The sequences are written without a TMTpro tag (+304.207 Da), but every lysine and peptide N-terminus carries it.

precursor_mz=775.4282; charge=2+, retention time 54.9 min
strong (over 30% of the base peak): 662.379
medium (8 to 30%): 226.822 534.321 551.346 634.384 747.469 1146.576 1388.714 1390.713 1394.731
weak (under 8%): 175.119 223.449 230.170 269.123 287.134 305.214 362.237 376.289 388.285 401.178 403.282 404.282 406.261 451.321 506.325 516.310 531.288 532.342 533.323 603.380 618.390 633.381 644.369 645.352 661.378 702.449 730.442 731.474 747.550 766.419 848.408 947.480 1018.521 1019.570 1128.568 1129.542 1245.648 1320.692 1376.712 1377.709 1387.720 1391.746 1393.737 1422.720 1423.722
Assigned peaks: 175.12 (y1 +R) | 531.29 (y5) | 848.41 (y8 +STE) | 947.48 (y9 +V) | 1018.52 (y10 +A) | 1146.58 (y11 +Q) | 404.28 (b1 +V) | 532.34 (b2 +Q) | 603.38 (b3 +A) | 702.45 (b4 +V) | 1019.57 (b7 +STE) | 287.13 (y2-NH3) | 401.18 (y4-NH3) | 1128.57 (y11-H2O) | 1129.54 (y11-NH3) | 376.29 (a1) | 766.42 (precursor-H2O(2+)) | 305.21 (intact tag)
First choice: VQAVSTELGGER (probable)
Modified residues: only the fixed ones
Molecular formula: C59[13C]7H113N17[15N]2O23
Calculated mass: 1548.8432 Da
Share of listed intensity explained: 15%
Bond coverage: 6 of 11
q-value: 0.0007
Neutral mass: 1548.842 Da

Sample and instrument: The enzyme used for digestion was trypsin. Run on Orbitrap Fusion Lumos.